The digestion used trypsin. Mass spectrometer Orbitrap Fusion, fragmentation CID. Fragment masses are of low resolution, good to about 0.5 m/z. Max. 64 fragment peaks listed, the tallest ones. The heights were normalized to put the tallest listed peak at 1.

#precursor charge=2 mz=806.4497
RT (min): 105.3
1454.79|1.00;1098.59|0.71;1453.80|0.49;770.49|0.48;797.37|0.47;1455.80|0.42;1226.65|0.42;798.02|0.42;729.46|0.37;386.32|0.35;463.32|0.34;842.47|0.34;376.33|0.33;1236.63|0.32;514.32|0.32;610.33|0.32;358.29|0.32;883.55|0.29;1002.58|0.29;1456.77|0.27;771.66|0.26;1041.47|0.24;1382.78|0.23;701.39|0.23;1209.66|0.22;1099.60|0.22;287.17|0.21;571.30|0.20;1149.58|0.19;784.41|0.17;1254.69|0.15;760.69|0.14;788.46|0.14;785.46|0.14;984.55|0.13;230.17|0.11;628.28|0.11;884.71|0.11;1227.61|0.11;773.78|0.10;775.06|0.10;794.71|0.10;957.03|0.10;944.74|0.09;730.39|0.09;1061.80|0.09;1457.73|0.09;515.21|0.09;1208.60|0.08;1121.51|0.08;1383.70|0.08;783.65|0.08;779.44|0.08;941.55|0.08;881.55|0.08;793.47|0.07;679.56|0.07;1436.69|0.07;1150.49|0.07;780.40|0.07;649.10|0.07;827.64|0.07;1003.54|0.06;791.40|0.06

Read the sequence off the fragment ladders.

Taking the precursor at m/z 806.4497 with its charge of 2+, we get a neutral mass of 1610.885 Da.

The y series goes from the C-terminus, and its starting value is water plus a proton (19.018):
y1 376.33: +357.31 = K(+229.16)
y2 463.32: +86.99 = S
y3 610.33: +147.01 = F
y4 770.49: +160.16 = C(+57.02)
y5 883.55: +113.06 = L/I
y6 984.55: +101.00 = T
y7 1041.47: +56.92 = G
y8 1098.59: +57.12 = G
y9 1226.65: +128.06 = Q
Step from the last y ion to MH+: 385.24 = a gap, perhaps R, or G + V, after taking off the terminal +229.16

b series, reading in from the N-terminus, initial value a proton (1.007):
b1 287.17: +286.16 = G with the terminal +229.16
b2 386.32: +99.15 = V
b3 514.32: +128.00 = Q
b4 571.30: +56.98 = G
b5 628.28: +56.98 = G
b6 729.46: +101.18 = T
b7 842.47: +113.01 = L/I
b8 1002.58: +160.11 = C(+57.02)
b9 1149.58: +147.00 = F
b10 1236.63: +87.05 = S
From the last b ion to the whole peptide (MH+ - H2O): 357.25 = K(+229.16)

We match the spectrum to (tmt)-GVQGGTLC(cam)FSK(tmt), calculated mass 1610.886 Da. The steps do not tell L from I, so the letters chosen there are not shown by the ladders.

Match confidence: 99%
Explained peaks:
* 376.33 = y1 +K(tmt)
* 463.32 = y2 +S
* 610.33 = y3 +F
* 770.49 = y4 +C(cam)
* 883.55 = y5 +L
* 984.55 = y6 +T
* 1041.47 = y7 +G
* 1098.59 = y8 +G
* 1226.65 = y9 +Q
* 287.17 = b1 +(tmt)-G
* 386.32 = b2 +V
* 514.32 = b3 +Q
* 571.30 = b4 +G
* 628.28 = b5 +G
* 729.46 = b6 +T
* 842.47 = b7 +L
* 1002.58 = b8 +C(cam)
* 1149.58 = b9 +F
* 1236.63 = b10 +S
* 1209.66 = y9-NH3
* 358.29 = a2
* 701.39 = a6
* 1208.60 = y9-H2O or a10
* 797.37 = p-H2O^2+
* 515.21 = b3 isotope
* 730.39 = b6 isotope
* 771.66 = y4 isotope
* 884.71 = y5 isotope
* 1003.54 = b8 isotope
* 1099.60 = y8 isotope
* 1150.49 = b9 isotope
* 1227.61 = y9 isotope